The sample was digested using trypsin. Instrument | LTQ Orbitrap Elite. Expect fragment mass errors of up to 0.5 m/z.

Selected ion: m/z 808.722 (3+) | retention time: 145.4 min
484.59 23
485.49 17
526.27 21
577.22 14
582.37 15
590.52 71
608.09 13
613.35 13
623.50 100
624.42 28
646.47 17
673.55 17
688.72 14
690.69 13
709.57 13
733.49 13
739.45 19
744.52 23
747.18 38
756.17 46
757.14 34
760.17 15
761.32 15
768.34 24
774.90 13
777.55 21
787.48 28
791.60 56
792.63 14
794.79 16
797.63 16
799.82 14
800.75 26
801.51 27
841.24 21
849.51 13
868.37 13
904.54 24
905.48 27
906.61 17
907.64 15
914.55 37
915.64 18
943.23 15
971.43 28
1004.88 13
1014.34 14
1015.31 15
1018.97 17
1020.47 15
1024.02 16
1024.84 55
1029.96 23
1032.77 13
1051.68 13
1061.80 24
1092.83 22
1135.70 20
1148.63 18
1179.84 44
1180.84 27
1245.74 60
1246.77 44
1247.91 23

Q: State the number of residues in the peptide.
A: Its length is 21 residues.

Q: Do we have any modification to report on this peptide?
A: Yes, list carbamidomethylation on C3.

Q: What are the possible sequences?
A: FRC[Carbamidomethyl]PETLFQPSFIGMESAGIH (confidence 0.99)

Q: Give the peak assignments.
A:
mz,ion
484.59,y5
613.35,y6 +E
744.52,y7 +M
801.51,y8 +G
914.55,y9 +I
1148.63,y11 +SF
1245.74,y12 +P
623.50,y12++
868.37,y16++
791.60,b6
904.54,b7 +L
1051.68,b8 +F
1179.84,b9 +Q
590.52,b9++
756.17,b12++ +PSF
841.24,b14++ +IG
971.43,b16++ +ME
747.18,b12-H2O++
792.63,b6 M+1
915.64,y9 M+1
1180.84,b9 M+1
1246.77,y12 M+1

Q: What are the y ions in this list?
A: y5, y6, y7, y8, y9, y11, y12 and y16.

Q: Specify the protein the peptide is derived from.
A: Actin, alpha skeletal muscle (ACTA1, P68137), residues 257 to 277; the same sequence is also encoded elsewhere (other genes: 15).

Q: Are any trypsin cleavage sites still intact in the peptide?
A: Yes, 1; the enzyme did not cut after R2.